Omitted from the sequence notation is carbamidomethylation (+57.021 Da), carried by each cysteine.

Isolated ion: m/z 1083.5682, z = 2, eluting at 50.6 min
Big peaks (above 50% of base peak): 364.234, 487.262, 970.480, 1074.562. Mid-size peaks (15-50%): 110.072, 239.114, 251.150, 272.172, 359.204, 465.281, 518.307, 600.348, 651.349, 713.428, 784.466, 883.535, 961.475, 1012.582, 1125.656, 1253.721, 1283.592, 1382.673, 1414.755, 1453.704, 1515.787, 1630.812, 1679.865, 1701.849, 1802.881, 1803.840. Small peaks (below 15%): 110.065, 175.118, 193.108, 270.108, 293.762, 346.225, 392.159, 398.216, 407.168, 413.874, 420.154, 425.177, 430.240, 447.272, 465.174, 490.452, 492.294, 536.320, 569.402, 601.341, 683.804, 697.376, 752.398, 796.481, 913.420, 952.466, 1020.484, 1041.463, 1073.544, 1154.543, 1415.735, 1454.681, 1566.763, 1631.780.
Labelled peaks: y1 = 175.118, y2 = 272.172, y3 = 359.204, y4 = 430.240, y5 = 487.262, y6 = 600.348, y7 = 713.428, y8 = 784.466, y9 = 883.535, y10 = 1012.582, y11 = 1125.656, y14 = 1515.787, y15 = 1630.812, y16 = 1701.849, y17 = 1802.881, y18(2+) = 970.480, b3 = 364.234, b4 = 465.281, b5 = 536.320, b6 = 651.349, b7 = 752.398, b9 = 1041.463, b10 = 1154.543, b11 = 1283.592, b12 = 1382.673, b13 = 1453.704, b14 = 1566.763, b15 = 1679.865, y18-18(2+) = 961.475, b3-18 = 346.225, b4-18 = 447.272, b5-18 = 518.307, precursor-18(2+) = 1074.562, internal-HT = 239.114, internal-LH = 251.150, internal-HTAD = 425.177, Imm-H = 110.072
Possible peptides:
#1 LLHTADTCQ(deam)LEVALIGASPR [99%]
Formula: C93H156N26O31S
Theoretical neutral mass: 2165.1151 Da
Error: +3.1 ppm
Bonds covered: 17 of 19
Species: Homo sapiens
Neutral mass: 2165.122 Da
Residues the ladder does not order: C8-Q9

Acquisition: Sample from Homo sapiens. Digestion of the proteins employed trypsin. Fragmentation was carried out by HCD.